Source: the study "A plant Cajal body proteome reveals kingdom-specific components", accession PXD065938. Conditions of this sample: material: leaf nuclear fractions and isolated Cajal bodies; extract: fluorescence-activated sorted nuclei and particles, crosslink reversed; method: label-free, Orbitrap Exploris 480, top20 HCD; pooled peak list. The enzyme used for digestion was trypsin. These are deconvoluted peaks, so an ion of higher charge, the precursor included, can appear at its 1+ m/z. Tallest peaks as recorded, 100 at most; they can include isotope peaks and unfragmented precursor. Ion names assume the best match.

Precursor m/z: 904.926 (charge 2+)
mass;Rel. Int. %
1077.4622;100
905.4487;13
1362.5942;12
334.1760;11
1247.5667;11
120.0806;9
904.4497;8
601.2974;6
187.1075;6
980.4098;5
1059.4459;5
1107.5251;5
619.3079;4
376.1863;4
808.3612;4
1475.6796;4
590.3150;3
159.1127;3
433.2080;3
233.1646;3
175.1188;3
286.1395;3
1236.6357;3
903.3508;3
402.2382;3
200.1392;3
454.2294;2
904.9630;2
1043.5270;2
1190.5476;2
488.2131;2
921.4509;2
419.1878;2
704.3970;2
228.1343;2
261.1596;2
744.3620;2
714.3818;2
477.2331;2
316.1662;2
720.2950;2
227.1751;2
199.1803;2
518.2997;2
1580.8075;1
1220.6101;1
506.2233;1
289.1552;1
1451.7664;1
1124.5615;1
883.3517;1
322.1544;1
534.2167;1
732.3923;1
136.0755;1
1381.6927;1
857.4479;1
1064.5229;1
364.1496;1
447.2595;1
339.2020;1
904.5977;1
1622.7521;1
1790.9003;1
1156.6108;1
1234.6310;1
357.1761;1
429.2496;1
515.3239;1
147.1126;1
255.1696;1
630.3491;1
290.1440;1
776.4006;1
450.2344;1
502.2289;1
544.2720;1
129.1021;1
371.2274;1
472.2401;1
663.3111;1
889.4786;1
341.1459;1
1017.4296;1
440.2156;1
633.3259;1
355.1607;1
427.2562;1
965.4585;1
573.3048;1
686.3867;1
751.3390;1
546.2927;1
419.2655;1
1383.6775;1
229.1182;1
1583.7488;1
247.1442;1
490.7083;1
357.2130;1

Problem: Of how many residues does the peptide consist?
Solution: Residues: 15.

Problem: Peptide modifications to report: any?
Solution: No modification to report.

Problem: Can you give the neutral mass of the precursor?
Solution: Applying (m/z − 1.00728) × 2 yields 1807.837 Da.

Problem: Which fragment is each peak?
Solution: 175.1188 y1, 290.1440 y2, 419.1878 y3, 534.2167 y4, 720.2950 y5, 883.3517 y6, 980.4098 y7, 490.7083 y7^2, 1077.4622 y8, 1190.5476 y9, 1247.5667 y10, 1362.5942 y11, 1475.6796 y12, 1622.7521 y13, 187.1075 b2, 334.1760 b3, 447.2595 b4, 619.3079 b6, 732.3923 b7, 1059.4459 y8-H2O, 316.1662 b3-H2O, 429.2496 b4-H2O, 544.2720 b5-H2O, 601.2974 b6-H2O, 714.3818 b7-H2O, 159.1127 a2, 419.2655 a4, 704.3970 a7, 229.1182 int. ID, 233.1646 int. FI-CO, 247.1442 int. VF, 261.1596 int. FI, 286.1395 int. IDG, 376.1863 int. FID, 433.2080 int. FIDG, 120.0806 immonium F, 136.0755 immonium Y

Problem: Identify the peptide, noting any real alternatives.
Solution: SVFIDGLPPYWDEDR [firm, 99%]